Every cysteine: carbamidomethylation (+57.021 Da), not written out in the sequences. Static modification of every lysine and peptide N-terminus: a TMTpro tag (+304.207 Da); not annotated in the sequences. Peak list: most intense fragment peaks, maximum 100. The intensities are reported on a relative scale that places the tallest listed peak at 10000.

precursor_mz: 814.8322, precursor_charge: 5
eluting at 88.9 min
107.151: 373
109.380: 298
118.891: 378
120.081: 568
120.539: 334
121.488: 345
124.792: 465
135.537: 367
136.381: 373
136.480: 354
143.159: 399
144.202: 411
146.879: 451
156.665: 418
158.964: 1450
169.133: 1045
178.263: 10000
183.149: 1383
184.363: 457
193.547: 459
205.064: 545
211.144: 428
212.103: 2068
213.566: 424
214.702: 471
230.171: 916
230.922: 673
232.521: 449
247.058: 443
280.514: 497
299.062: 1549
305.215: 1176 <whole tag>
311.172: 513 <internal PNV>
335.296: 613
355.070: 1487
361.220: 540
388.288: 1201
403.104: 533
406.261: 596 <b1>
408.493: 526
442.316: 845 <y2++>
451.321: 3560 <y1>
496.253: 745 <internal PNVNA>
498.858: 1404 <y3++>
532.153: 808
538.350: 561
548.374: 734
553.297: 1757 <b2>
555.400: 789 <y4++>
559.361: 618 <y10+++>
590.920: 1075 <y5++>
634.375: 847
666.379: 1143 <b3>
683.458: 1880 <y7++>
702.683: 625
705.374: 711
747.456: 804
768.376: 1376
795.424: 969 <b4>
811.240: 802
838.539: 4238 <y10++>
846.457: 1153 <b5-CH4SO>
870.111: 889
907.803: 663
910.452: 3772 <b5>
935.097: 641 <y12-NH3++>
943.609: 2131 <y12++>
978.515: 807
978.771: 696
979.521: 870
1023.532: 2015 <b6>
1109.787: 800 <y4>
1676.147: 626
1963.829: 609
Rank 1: TM[Oxidation]LEDLGM[Oxidation]DDEGDDDPVPLPNVNAAILKK (0.99)
Modified residues: oxidation on M2 and oxidation on M8 | Chemical formula: C157[13C]21H292N36[15N]6O60S2 | Precursor mass error: +4.6 ppm | Matched intensity: 41% | Bonds covered: 14 of 28 | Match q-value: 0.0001 | Species: Mus musculus

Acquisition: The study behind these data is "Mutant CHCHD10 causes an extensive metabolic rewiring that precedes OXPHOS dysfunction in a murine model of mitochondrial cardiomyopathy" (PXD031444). The sample was prepared from Mus musculus. Experimental condition: material: heart. Digested with trypsin. Recorded with HCD fragmentation (instrument: Orbitrap Fusion Lumos).